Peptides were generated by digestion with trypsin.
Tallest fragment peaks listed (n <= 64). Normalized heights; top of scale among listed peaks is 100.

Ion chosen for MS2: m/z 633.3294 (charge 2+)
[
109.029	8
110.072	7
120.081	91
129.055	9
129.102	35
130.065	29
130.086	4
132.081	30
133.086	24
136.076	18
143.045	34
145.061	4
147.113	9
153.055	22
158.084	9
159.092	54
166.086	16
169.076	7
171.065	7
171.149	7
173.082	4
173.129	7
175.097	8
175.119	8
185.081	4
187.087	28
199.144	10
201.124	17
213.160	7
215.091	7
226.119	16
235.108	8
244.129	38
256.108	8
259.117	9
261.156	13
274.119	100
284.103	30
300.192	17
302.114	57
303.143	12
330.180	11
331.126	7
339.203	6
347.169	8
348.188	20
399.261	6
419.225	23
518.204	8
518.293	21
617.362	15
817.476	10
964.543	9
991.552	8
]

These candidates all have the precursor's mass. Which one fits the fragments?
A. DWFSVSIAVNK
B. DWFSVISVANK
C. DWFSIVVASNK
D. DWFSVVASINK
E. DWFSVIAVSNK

Best fit: C

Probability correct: 99%
Matched peaks:
y1: 147.113
y2: 261.156
y3: 348.188
y4: 419.225
y5: 518.293
y6: 617.362
y8: 817.476
y9: 964.543
b2: 302.114
y1-18: 129.102
y1-17: 130.086
y2-17: 244.129
y3-18: 330.180
b2-18: 284.103
b4-18: 518.204
a2: 274.119
internal VV-28: 171.149
internal SI-28: 173.129
internal VV: 199.144
internal SI: 201.124
internal IV: 213.160
internal FS: 235.108
internal SIV: 300.192
internal SIVV: 399.261
imm F: 120.081
imm W: 159.092